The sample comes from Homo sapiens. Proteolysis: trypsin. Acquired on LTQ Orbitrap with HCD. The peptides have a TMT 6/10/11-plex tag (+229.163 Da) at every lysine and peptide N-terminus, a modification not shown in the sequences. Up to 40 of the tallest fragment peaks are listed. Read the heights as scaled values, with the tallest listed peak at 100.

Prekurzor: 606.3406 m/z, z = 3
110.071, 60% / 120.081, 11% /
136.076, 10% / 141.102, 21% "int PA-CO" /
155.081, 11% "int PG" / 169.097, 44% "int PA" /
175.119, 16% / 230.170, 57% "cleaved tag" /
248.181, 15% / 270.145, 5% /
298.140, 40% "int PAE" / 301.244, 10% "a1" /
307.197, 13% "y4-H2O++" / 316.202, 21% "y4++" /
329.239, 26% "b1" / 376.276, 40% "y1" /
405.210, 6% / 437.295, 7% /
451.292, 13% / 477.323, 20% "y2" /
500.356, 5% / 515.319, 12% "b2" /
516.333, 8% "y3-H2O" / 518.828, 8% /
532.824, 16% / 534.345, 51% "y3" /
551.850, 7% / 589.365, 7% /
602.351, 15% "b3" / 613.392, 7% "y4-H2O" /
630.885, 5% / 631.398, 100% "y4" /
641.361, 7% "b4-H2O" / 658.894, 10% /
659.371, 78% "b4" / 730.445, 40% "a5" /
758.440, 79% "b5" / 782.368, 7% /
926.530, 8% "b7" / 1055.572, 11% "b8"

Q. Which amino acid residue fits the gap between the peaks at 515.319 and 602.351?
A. They sit 87.032 apart, and that matches serine (S) (residue mass 87.032).

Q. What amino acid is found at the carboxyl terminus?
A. Residue: lysine (K).

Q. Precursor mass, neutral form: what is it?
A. From (m/z − 1.00728) × 3 we get 1816.000 Da.

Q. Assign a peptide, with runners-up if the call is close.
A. VWSGVPAEMPGTK 99%

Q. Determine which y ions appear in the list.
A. y1, y2, y3 and y4.